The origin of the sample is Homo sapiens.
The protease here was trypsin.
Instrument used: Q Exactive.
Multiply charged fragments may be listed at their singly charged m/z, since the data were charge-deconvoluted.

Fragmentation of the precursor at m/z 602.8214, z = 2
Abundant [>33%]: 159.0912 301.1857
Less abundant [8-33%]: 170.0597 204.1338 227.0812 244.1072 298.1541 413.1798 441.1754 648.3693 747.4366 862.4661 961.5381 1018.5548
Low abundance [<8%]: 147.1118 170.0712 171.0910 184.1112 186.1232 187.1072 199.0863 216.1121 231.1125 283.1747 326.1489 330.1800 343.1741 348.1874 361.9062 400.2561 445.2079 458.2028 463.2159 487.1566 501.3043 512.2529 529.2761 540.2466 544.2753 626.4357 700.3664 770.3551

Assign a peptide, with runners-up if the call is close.
1. WGVDVFTVPGK	almost certain

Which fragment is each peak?
y(1) 147.1118
imm. W 159.0912
y(2)-H2O 186.1232
y(2)-NH3 187.1072
y(2) 204.1338
a(2) 216.1121
b(2) 244.1072
y(3)-H2O 283.1747
y(3) 301.1857
b(3) 343.1741
y(4) 400.2561
b(4) 458.2028
int(DVFT) 463.2159
y(5) 501.3043
y(6) 648.3693
y(7) 747.4366
y(8) 862.4661
y(9) 961.5381
y(10) 1018.5548